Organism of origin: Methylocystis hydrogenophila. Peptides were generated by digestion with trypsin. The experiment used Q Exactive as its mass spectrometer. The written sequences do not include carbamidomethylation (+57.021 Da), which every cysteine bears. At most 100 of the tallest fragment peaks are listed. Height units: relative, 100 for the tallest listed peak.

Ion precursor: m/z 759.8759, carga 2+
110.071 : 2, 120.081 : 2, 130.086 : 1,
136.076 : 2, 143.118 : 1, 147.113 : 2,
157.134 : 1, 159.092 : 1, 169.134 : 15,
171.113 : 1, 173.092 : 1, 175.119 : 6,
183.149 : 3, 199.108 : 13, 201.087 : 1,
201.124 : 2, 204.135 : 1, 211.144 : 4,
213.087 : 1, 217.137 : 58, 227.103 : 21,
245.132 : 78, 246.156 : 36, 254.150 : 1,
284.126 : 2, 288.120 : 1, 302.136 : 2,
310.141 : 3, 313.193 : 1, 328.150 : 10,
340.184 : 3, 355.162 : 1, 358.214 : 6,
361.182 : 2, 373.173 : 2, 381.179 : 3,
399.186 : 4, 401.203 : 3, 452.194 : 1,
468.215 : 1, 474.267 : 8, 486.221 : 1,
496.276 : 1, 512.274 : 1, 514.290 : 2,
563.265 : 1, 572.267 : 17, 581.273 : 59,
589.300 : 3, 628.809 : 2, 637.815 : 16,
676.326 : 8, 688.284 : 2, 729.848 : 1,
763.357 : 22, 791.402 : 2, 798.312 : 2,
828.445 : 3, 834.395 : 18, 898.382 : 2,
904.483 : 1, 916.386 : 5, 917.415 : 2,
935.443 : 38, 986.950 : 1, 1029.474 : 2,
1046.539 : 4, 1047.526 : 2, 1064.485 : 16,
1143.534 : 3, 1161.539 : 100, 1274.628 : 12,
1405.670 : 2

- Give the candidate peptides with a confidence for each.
  1. IMLPETASSDLDAR 0.99

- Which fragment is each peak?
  [(175.119, "y1 +R"), (246.156, "y2 +A"), (361.182, "y3 +D"), (474.267, "y4 +L"), (589.300, "y5 +D"), (676.326, "y6 +S"), (763.357, "y7 +S"), (834.395, "y8 +A"), (935.443, "y9 +T"), (1064.485, "y10 +E"), (1161.539, "y11 +P"), (581.273, "y11++"), (1274.628, "y12 +L"), (637.815, "y12++"), (1405.670, "y13 +M"), (245.132, "b2 +IM"), (358.214, "b3 +L"), (572.267, "y5-NH3"), (1143.534, "y11-H2O"), (628.809, "y12-H2O++"), (217.137, "a2"), (173.092, "TA internal"), (183.149, "LP-CO internal"), (199.108, "PE-CO internal"), (211.144, "LP internal"), (227.103, "PE internal"), (284.126, "ETA-H2O internal"), (302.136, "ETA internal"), (310.141, "PET-H2O internal"), (328.150, "PET internal"), (340.184, "LPE internal"), (399.186, "PETA internal"), (486.221, "PETAS internal")]

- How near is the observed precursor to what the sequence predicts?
  theoretical_mz=759.8771; error=-1.5 ppm.

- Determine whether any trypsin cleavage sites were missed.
  There are none.